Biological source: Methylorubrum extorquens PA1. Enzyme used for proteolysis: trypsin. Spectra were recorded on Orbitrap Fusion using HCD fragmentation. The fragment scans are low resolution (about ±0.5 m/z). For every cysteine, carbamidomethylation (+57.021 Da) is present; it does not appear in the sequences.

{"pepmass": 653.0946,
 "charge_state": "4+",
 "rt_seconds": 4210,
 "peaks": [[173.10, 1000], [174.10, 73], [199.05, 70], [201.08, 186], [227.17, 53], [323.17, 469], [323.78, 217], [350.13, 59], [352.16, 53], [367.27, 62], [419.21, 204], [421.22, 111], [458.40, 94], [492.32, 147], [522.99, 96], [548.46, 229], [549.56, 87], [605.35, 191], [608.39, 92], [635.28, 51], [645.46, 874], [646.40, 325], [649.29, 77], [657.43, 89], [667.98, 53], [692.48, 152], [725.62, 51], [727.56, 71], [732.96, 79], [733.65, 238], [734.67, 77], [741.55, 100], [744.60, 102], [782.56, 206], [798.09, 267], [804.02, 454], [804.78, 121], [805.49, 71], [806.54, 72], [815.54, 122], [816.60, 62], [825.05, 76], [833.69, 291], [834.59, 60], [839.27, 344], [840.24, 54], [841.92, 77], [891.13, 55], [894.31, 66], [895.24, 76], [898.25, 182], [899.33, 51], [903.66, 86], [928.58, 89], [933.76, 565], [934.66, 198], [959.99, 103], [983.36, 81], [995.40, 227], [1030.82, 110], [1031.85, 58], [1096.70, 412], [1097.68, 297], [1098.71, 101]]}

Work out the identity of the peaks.
y(3) +LMR 419.21 | y(4) +E 548.46 | y(5) +P 645.46 | y(5)(2+) 323.17 | y(6) +V 744.60 | y(7) +A 815.54 | y(8) +I 928.58 | y(10) +PA 1096.70 | y(12)(2+) +TH 667.98 | y(13)(2+) +D 725.62 | y(14)(2+) +N 782.56 | y(15)(2+) +L 839.27 | y(17)(2+) +IQ 959.99 | y(18)(2+) +A 995.40 | y(19)(2+) +A 1030.82 | y(22)(3+) +PDH 804.02 | b(2) +SL 201.08 | b(7) 692.48 | b(8) +I 805.49 | b(17)(2+) 898.25 | b(19)(2+) +AV 983.36 | a(2) 173.10 | b(18)(2+) or b(9) 933.76 | y(4) iso1 549.56 | y(5) iso1 646.40 | y(7) iso1 816.60 | y(10) iso1 1097.68

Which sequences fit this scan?
SLPDHAAIQLNDTHPAIAVPELMR
Confidence in the match: 0.99

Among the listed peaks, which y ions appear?
y3, y4, y5, y6, y7, y8, y10, y12, y13, y14, y15, y17, y18, y19 and y22.

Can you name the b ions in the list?
b2, b7, b8, b17 and b19.